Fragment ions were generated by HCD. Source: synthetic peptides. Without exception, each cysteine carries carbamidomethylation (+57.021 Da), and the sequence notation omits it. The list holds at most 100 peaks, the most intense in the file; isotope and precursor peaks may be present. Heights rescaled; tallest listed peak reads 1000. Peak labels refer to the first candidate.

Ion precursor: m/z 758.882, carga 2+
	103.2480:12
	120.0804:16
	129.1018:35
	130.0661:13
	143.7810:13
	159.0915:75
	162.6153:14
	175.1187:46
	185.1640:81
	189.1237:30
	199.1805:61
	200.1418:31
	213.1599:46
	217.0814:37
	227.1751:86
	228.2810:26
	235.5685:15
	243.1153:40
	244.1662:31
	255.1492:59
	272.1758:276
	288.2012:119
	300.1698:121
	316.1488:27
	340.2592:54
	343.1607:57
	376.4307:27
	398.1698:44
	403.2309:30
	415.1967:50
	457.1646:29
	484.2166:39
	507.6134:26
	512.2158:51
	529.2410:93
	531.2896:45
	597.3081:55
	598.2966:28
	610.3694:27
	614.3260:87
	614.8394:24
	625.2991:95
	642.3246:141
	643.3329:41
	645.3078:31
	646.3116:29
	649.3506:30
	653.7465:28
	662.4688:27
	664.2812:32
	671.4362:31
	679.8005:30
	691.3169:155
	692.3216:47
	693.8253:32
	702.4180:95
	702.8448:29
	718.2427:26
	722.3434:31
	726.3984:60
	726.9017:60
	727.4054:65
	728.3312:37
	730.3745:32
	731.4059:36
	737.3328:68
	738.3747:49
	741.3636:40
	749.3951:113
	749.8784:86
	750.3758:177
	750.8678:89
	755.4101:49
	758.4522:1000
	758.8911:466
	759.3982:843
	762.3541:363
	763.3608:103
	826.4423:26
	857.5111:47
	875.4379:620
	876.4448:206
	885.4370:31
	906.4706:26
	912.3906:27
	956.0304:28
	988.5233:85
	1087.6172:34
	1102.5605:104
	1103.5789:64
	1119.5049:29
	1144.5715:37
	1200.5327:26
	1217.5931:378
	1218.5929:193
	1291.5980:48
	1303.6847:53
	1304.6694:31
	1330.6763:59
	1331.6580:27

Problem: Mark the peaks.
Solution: 175.1187 (y1 +R) | 288.2012 (y2 +L) | 403.2309 (y3 +D) | 531.2896 (y4 +Q) | 691.3169 (y5 +C) | 762.3541 (y6 +A) | 875.4379 (y7 +L) | 988.5233 (y8 +I) | 1102.5605 (y9 +N) | 1217.5931 (y10 +D) | 1330.6763 (y11 +L) | 300.1698 (b2 +WL) | 415.1967 (b3 +D) | 529.2410 (b4 +N) | 642.3246 (b5 +I) | 755.4101 (b6 +L) | 826.4423 (b7 +A) | 512.2158 (b4-NH3) | 625.2991 (b5-NH3) | 738.3747 (b6-NH3) | 272.1758 (a2) | 614.3260 (a5) | 749.8784 (precursor-H2O 2+) | 750.3758 (precursor-NH3 2+) | 199.1805 (IL-CO internal) | 227.1751 (IL internal) | 343.1607 (LDN internal) | 159.0915 (imm W) | 643.3329 (b5 iso1) | 692.3216 (y5 iso1) | 763.3608 (y6 iso1) | 876.4448 (y7 iso1) | 1218.5929 (y10 iso1)

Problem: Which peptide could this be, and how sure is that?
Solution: WLDNILACQDLR 99%

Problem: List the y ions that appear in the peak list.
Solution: y1, y2, y3, y4, y5, y6, y7, y8, y9, y10 and y11.

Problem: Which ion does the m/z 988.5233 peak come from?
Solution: m/z 988.5233 = y8; the last 8 residues (ILACQDLR), charge 1+.

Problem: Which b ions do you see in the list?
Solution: b2, b3, b4, b5, b6 and b7.